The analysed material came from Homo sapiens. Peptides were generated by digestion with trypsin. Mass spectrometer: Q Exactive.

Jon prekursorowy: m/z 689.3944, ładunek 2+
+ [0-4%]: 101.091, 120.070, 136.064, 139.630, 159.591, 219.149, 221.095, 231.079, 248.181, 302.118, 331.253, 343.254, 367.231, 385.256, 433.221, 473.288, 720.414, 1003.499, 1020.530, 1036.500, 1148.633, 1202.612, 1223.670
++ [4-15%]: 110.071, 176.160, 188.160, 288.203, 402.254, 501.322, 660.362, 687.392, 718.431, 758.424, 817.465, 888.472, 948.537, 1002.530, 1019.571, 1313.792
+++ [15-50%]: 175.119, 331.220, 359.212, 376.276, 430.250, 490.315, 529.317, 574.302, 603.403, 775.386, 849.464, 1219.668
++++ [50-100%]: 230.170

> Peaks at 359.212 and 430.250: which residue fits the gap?
It works out to 71.038, which fits alanine (A) (residue mass 71.037).

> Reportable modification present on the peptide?
Yes, a TMT 6/10/11-plex tag on the N-terminus and a TMT 6/10/11-plex tag on K8.

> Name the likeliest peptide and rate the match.
1. (+229.16)-EAVMDINK(+229.16) | confident

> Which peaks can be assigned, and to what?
{"230.170": "intact tag", "775.386": "b5", "430.250": "b2", "359.212": "b1", "603.403": "y3", "376.276": "y1", "529.317": "b3", "331.220": "a1", "490.315": "y2", "849.464": "y5", "718.431": "y4", "660.362": "b4", "501.322": "a3", "402.254": "a2", "1019.571": "y7", "888.472": "b6", "948.537": "y6", "473.288": "y2-NH3"}